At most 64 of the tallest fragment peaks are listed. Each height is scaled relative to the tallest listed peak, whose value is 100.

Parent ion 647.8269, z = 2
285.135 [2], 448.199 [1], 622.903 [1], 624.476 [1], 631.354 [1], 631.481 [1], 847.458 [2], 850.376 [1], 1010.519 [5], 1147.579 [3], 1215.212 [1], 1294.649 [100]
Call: FHYK[Carboxymethyl]TDQGIK
Estimated confidence: 40%
Other candidates: other [60%]
Observed mass: 1293.639 Da
Assigned peaks:
b2	285.135
b3	448.199
y7	847.458
b6	850.376
y8	1010.519
y9	1147.579
precursor	1294.649

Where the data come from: The sample was prepared from Mus musculus. Sample conditions: material: kidney. Cleaved with trypsin. The instrument was timsTOF Pro. The peak lists were processed by MaxQuant, which moves fragments of known charge to their 1+ m/z.